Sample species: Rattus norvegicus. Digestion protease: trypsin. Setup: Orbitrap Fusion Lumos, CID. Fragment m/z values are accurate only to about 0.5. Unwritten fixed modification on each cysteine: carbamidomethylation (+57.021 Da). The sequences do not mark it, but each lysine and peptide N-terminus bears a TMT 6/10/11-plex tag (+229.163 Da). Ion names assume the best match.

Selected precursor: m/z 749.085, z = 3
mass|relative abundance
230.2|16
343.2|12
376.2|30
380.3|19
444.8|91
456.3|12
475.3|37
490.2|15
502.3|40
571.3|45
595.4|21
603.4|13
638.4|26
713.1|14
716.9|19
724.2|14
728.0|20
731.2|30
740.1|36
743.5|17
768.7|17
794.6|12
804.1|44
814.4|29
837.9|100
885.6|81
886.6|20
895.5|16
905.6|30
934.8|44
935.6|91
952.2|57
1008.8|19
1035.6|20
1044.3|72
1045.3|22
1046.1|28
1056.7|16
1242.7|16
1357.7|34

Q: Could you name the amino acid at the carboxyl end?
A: Residue: lysine (K).

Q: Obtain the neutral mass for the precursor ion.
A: Using (m/z − 1.00728) × 3, the mass is 2244.233 Da.

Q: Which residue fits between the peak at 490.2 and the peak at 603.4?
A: For a gap of 113.2, the match is leucine or isoleucine (L/I), with residue mass 113.1.

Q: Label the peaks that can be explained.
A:
837.9,y13^2+
444.8,y5^2+
935.6,b15^2+
952.2,y15^2+
571.3,b3
502.3,y6^2+
1357.7,b11
376.2,y1
814.4,b6
595.4,y8^2+
380.3,y4^2+
895.5,y14^2+
1242.7,b10
1056.7,b8
490.2,y2
603.4,y3
794.6,y12^2+
343.2,b1
456.3,b2

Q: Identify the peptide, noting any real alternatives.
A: {"ILDSVGIEADDERLNK": "99%"}

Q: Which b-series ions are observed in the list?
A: b1, b2, b3, b6, b8, b10, b11 and b15.

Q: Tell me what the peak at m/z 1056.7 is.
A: At m/z 1056.7: b8, corresponding to the first 8 residues (ILDSVGIE), charge 1+.

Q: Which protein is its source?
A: Large ribosomal subunit protein P2 (Rplp2, P02401), residues 26 to 41; it is shared, with other genes numbering 1.